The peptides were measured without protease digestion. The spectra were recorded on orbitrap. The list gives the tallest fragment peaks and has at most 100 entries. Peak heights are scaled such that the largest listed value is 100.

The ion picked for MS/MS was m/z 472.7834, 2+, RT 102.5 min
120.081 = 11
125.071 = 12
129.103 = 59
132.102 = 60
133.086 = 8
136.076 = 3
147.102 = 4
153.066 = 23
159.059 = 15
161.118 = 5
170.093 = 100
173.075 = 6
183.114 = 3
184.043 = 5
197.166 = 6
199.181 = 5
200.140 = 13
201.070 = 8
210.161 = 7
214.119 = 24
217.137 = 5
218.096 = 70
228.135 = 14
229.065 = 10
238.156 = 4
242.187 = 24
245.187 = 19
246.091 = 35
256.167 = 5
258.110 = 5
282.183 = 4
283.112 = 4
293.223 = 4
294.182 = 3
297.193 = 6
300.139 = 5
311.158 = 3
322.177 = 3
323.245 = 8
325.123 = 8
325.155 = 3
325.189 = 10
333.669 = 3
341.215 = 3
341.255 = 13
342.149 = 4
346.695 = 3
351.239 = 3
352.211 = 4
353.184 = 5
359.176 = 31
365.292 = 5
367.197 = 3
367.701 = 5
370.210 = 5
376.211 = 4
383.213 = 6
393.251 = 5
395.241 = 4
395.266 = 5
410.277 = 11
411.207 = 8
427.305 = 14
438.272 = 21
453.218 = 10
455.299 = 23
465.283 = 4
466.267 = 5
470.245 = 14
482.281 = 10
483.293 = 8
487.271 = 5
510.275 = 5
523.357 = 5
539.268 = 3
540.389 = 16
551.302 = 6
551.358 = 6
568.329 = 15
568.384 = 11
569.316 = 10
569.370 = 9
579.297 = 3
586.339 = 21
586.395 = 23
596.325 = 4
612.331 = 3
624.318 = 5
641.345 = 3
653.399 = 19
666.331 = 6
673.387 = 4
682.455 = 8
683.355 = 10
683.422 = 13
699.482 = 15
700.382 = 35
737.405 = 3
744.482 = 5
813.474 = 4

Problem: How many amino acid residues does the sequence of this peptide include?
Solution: The peptide has 8 residues.

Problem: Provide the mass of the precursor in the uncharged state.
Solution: Result 943.552 Da; calc: (m/z − 1.00728) × 2.

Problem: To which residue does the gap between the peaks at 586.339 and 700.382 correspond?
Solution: Spacing 114.043 -> asparagine (N), residue mass 114.043.

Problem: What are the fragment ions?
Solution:
132.102  y1
218.096  a2
229.065  b2-NH3
245.187  y2
246.091  b2
341.255  int. LKV
342.149  b3-NH3
359.176  b3
455.299  int. LKVN
470.245  b4-NH3
487.271  b4
568.329  b5-H2O
569.316  b5-NH3
569.370  y5-NH3
586.339  b5
586.395  y5
682.455  y6-NH3
683.355  b6-NH3
699.482  y6
700.382  b6
813.474  b7

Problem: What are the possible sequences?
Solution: NMLKVNLI 99%

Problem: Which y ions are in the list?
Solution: y1, y2, y5 and y6.

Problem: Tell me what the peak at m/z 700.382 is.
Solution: Ion: b6. m/z: 700.382. Corresponds to the first 6 residues (NMLKVN), charge 1+.

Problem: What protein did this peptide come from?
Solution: 17-beta-hydroxysteroid dehydrogenase type 6 (HSD17B6, O14756), residues 132 to 139.

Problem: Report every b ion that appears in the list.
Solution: b2, b3, b4, b5, b6 and b7.